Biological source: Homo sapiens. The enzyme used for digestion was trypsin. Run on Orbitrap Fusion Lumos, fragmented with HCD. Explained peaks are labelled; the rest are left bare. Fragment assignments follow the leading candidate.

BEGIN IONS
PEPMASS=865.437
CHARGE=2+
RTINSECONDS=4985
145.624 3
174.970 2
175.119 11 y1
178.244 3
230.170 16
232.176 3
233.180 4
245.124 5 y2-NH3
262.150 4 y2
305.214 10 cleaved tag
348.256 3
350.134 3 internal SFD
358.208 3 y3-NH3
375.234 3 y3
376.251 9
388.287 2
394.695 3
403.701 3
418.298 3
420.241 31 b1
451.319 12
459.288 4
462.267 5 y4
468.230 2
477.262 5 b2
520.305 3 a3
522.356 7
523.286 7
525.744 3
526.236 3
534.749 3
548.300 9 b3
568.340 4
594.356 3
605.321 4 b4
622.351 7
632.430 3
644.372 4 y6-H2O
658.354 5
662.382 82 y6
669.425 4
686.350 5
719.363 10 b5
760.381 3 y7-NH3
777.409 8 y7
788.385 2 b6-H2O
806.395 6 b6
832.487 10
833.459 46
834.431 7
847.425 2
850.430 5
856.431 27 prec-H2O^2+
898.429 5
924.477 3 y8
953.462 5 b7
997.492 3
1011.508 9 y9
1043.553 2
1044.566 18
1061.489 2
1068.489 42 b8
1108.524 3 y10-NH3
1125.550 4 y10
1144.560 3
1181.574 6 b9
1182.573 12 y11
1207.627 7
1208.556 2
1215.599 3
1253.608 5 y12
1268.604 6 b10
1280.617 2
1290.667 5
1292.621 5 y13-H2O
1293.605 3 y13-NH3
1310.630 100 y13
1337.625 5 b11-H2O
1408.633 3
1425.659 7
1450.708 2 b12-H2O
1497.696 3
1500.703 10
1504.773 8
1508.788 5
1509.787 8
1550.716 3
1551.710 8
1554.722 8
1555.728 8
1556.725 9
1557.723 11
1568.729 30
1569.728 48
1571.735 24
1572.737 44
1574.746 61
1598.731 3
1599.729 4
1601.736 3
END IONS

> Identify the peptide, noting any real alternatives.
(tmtpro)-DGAGNSFDLSSLSR
Confidence: firm, 99%
Likely co-fragmented peptide: (tmtpro)-AM(ox)YPDYFAK(tmtpro) (2+, m/z 865.46): y1 451.319, y2 522.356, b2 523.286, y3 669.425, b3 686.350, y4 832.487, b5 898.429, y6 1044.566, b6 1061.489, y7 1207.627, b7 1208.556